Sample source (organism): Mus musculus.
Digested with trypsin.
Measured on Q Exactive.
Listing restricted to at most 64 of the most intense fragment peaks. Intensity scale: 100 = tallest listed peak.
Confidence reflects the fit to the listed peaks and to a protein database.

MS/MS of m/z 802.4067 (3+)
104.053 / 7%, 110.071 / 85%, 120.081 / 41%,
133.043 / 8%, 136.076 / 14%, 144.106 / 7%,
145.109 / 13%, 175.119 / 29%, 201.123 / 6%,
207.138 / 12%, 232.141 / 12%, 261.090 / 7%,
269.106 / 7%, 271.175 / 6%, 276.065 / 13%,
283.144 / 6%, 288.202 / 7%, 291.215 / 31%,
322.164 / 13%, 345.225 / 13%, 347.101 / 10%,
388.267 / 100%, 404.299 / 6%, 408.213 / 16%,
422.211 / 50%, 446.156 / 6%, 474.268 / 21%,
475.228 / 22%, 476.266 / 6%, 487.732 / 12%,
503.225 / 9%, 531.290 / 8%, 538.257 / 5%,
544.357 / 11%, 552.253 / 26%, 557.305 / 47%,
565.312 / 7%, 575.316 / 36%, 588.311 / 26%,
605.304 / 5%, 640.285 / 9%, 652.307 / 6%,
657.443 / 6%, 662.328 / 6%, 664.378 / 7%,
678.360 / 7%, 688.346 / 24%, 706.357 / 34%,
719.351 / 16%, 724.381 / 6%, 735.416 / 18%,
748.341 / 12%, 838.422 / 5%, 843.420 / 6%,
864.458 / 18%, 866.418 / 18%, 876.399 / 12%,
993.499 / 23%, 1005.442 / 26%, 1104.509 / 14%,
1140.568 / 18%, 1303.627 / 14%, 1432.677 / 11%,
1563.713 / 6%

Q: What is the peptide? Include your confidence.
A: (+144.10)-NSEIC(+57.02)QEVQAVC(+57.02)DALGVPK(+144.10) (98%)

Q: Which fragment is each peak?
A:
| m/z | ion |
|---|---|
| 133.043 | C(cam) immonium |
| 145.109 | tag ion |
| 291.215 | y1 |
| 347.101 | C(+57.02)DA internal |
| 388.267 | y2 |
| 475.228 | b3 |
| 544.357 | y4 |
| 588.311 | b4 |
| 657.443 | y5 |
| 748.341 | b5 |
| 876.399 | b6 |
| 1005.442 | b7 |
| 1104.509 | b8 |

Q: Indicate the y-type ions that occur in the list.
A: y1, y2, y4 and y5.

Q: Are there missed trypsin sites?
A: No site was missed.

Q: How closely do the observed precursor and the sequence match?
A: The error is +0.5 ppm relative to the theoretical m/z of 802.4063.